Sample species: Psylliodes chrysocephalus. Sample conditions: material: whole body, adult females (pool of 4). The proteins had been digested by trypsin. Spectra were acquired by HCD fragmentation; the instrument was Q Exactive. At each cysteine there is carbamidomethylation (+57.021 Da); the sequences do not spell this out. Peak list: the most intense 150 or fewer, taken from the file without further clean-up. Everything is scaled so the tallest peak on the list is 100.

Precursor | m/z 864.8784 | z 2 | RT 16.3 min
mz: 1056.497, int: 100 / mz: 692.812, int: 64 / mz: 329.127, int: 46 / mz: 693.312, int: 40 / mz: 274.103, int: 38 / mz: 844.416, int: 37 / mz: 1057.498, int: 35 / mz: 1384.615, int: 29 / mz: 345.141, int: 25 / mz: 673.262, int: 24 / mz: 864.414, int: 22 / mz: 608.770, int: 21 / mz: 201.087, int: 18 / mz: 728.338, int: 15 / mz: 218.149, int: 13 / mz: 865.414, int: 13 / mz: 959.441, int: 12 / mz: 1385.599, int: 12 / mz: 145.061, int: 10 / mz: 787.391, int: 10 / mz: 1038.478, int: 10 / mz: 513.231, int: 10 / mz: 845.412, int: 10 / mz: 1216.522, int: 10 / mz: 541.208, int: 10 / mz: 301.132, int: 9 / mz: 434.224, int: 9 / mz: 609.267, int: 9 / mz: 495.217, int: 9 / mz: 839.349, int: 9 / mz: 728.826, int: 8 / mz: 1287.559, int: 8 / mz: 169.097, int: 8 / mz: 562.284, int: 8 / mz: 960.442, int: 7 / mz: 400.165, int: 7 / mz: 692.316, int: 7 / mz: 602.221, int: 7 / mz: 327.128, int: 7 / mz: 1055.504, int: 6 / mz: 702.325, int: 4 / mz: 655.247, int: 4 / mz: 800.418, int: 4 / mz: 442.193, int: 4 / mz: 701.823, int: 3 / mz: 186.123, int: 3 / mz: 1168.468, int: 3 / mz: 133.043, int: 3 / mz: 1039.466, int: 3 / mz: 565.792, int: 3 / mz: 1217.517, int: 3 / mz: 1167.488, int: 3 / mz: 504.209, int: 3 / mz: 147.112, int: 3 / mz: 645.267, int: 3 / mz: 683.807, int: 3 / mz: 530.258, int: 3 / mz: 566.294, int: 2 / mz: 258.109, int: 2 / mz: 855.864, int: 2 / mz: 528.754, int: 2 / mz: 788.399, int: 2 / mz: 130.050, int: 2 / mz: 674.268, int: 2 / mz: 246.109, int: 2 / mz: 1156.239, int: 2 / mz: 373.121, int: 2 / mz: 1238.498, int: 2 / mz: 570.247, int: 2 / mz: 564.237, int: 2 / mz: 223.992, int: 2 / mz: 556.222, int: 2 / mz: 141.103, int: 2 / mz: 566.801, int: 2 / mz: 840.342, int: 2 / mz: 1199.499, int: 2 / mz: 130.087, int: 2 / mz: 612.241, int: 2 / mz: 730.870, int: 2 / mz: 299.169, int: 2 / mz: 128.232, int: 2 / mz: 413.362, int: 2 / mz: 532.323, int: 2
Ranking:
1. SGEAPACPN(+0.98)GPQGATDAK - 99%
Modified residues: deamidation on N9; Formula: C69H109N21O29S; Monoisotopic mass: 1727.7421 Da; Species: Psylliodes chrysocephalus; Precursor neutral mass: 1727.742 Da
Fragment matches: 147.112 (y1), 218.149 (y2), 434.224 (y4), 562.284 (y6), 787.391 (y8), 844.416 (y9), 959.441 (y10), 1056.497 (y11), 528.754 (y11²⁺), 1216.522 (y12), 608.770 (y12²⁺), 1287.559 (y13), 1384.615 (y14), 692.812 (y14²⁺), 728.338 (y15²⁺), 145.061 (b2), 274.103 (b3), 345.141 (b4), 442.193 (b5), 513.231 (b6), 673.262 (b7), 1167.488 (b12), 130.087 (y1-NH3), 1038.478 (y11-H2O), 1039.466 (y11-NH3), 1199.499 (y12-NH3), 683.807 (y14-H2O²⁺), 327.128 (b4-H2O), 495.217 (b6-H2O), 655.247 (b7-H2O), 246.109 (a3), 645.267 (a7), 855.864 (parent-H2O²⁺), 141.103 (internal AP-CO), 169.097 (internal AP), 201.087 (internal EA), 258.109 (internal GEA), 329.127 (internal PAC), 373.121 (internal CPN(+0.98)), 400.165 (internal APAC), 541.208 (internal PACPN(+0.98)), 133.043 (C(cam) immonium), 609.267 (y12²⁺+i), 674.268 (b7+i), 693.312 (y14²⁺+i), 788.399 (y8+i), 845.412 (y9+i), 960.442 (y10+i), 1057.498 (y11+i), 1217.517 (y12+i)